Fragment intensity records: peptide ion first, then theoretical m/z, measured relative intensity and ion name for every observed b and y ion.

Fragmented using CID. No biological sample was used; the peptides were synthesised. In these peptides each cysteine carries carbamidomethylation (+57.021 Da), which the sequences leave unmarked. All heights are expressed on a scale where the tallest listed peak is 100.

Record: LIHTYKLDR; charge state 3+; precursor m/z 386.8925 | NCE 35
peak 175.119 4 [y1]
peak 182.621 1 [b3 2+]
peak 202.119 2 [y3 2+]
peak 227.175 6 [b2]
peak 233.145 1 [b4 2+]
peak 266.166 1 [y4 2+]
peak 290.146 3 [y2]
peak 314.676 1 [b5 2+]
peak 347.698 1 [y5 2+]
peak 364.234 3 [b3]
peak 378.724 2 [b6 2+]
peak 398.222 4 [y6 2+]
peak 403.230 7 [y3]
peak 435.266 1 [b7 2+]
peak 465.282 1 [b4]
peak 466.751 100 [y7 2+]
peak 492.779 1 [b8 2+]
peak 523.293 11 [y8 2+]
peak 531.325 2 [y4]
peak 628.345 1 [b5]
peak 694.388 2 [y5]
peak 756.440 1 [b6]
peak 795.436 1 [y6]
peak 869.524 1 [b7]

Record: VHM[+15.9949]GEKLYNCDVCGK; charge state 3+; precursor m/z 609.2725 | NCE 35
peak 192.589 1 [b3 2+]
peak 204.134 1 [y2]
peak 221.099 1 [b4 2+]
peak 232.120 1 [y4 2+]
peak 237.135 19 [b2]
peak 349.668 3 [b6 2+]
peak 364.165 3 [y3]
peak 369.649 1 [y6 2+]
peak 384.170 5 [b3]
peak 406.210 2 [b7 2+]
peak 426.671 2 [y7 2+]
peak 441.191 2 [b4]
peak 463.233 9 [y4]
peak 487.742 5 [b8 2+]
peak 508.202 4 [y8 2+]
peak 544.763 4 [b9 2+]
peak 564.744 3 [y9 2+]
peak 570.234 6 [b5]
peak 578.260 10 [y5]
peak 624.779 1 [b10 2+]
peak 628.792 3 [y10 2+]
peak 682.292 6 [b11 2+]
peak 693.313 2 [y11 2+]
peak 698.329 8 [b6]
peak 721.824 16 [y12 2+]
peak 731.826 4 [b12 2+]
peak 738.291 12 [y6]
peak 795.341 100 [y13 2+]
peak 811.413 3 [b7]
peak 811.842 3 [b13 2+]
peak 840.352 3 [b14 2+]
peak 852.334 9 [y7]
peak 863.871 2 [y14 2+]
peak 974.476 6 [b8]
peak 1015.397 6 [y8]
peak 1088.519 2 [b9]
peak 1128.481 3 [y9]
peak 1248.550 1 [b10]
peak 1256.576 1 [y10]
peak 1363.577 1 [b11]
peak 1385.619 1 [y11]
peak 1442.640 1 [y12]
peak 1462.645 1 [b12]

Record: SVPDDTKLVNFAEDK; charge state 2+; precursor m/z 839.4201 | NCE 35
peak 262.140 1 [y2]
peak 284.160 1 [b3]
peak 372.182 1 [b7 2+]
peak 391.182 1 [y3]
peak 399.187 1 [b4]
peak 462.219 1 [y4]
peak 468.245 1 [y8 2+]
peak 478.258 1 [b9 2+]
peak 514.214 1 [b5]
peak 532.293 1 [y9 2+]
peak 535.280 1 [b10 2+]
peak 582.817 1 [y10 2+]
peak 609.288 1 [y5]
peak 615.262 1 [b6]
peak 640.330 4 [y11 2+]
peak 644.333 1 [b12 2+]
peak 697.844 1 [y12 2+]
peak 708.854 1 [b13 2+]
peak 723.331 5 [y6]
peak 743.357 1 [b7]
peak 746.370 100 [y13 2+]
peak 766.367 1 [b14 2+]
peak 795.904 1 [y14 2+]
peak 822.399 4 [y7]
peak 856.441 1 [b8]
peak 935.483 6 [y8]
peak 955.509 2 [b9]
peak 1063.578 2 [y9]
peak 1069.552 1 [b10]
peak 1164.626 4 [y10]
peak 1216.621 1 [b11]
peak 1279.653 1 [y11]
peak 1287.658 1 [b12]
peak 1394.680 1 [y12]
peak 1416.701 1 [b13]
peak 1491.733 4 [y13]
peak 1531.728 1 [b14]